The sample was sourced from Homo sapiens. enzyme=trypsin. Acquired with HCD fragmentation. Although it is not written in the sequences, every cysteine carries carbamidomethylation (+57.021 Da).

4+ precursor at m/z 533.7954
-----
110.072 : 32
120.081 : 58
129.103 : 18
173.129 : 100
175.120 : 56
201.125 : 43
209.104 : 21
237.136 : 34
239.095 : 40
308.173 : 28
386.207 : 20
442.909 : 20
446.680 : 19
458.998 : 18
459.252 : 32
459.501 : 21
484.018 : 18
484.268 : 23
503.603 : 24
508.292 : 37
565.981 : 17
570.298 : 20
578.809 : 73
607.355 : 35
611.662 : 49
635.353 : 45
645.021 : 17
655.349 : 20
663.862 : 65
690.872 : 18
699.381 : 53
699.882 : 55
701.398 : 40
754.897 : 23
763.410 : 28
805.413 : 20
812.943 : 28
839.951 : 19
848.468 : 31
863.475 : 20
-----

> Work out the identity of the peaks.
175.12 y1, 578.81 y8^2+, 386.21 y8^3+, 635.35 y9^2+, 663.86 y10^2+, 442.91 y10^3+, 699.38 y11^2+, 763.41 y12^2+, 812.94 y13^2+, 848.47 y14^2+, 565.98 y14^3+, 611.66 y15^3+, 459.00 y15^4+, 201.13 b2, 508.29 b5, 607.36 b6, 863.48 b9, 570.30 y8-NH3^2+, 655.35 y10-NH3^2+, 690.87 y11-NH3^2+, 754.90 y12-NH3^2+, 839.95 y14-NH3^2+, 173.13 a2, 209.10 HA internal, 237.14 VH internal, 308.17 VHA internal, 110.07 immonium H, 120.08 immonium F, 459.25 y15^4+ isotope, 459.50 y15^4+ 2nd isotope, 699.88 y11^2+ isotope

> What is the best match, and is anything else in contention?
SIVHAVQAGIFVERMYRR
Match confidence: 85%
Alternative assignments: something unlisted [15%]